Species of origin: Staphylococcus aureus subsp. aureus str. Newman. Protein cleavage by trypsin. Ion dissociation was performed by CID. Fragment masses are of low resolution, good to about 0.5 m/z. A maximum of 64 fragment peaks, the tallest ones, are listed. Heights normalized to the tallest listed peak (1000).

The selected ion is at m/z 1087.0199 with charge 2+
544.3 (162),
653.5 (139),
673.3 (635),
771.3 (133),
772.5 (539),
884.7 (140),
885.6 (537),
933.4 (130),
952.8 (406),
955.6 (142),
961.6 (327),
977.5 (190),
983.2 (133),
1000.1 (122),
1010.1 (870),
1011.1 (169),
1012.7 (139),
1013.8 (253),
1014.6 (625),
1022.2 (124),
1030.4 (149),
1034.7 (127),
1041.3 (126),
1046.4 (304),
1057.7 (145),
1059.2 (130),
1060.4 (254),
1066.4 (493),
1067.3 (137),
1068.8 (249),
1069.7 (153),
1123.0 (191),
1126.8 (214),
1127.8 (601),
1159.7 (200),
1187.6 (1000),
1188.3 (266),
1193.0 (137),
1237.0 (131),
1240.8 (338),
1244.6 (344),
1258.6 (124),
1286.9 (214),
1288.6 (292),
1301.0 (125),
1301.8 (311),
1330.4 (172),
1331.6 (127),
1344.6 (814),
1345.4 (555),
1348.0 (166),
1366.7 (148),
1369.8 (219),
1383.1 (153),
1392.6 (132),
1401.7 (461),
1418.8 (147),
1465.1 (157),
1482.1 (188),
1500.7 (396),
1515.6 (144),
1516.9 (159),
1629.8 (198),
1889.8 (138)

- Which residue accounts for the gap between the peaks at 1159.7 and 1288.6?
  The two peaks differ by 128.9; this matches glutamate (E), residue mass 129.0.

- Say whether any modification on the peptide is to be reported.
  Yes - a heavy SILAC label on R18.

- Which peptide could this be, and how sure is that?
  VDMVDDEELLELVEMEVR(+10)
Chance of being right: 99%

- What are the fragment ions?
  544.3 (y4); 673.3 (y5 +E); 772.5 (y6 +V); 885.6 (y7 +L); 1014.6 (y8 +E); 1127.8 (y9 +L); 1240.8 (y10 +L); 1369.8 (y11 +E); 933.4 (b8); 1046.4 (b9 +L); 1159.7 (b10 +L); 1288.6 (b11 +E); 1401.7 (b12 +L); 1500.7 (b13 +V); 1629.8 (b14 +E); 1889.8 (b16 +ME)

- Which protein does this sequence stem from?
  Elongation factor Tu (tuf, A6QEK0), residues 138 to 155.

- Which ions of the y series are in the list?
  y4, y5, y6, y7, y8, y9, y10 and y11.

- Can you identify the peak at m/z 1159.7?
  m/z: 1159.7 | Ion: b10 | Description: the first 10 residues (VDMVDDEELL), charge 1+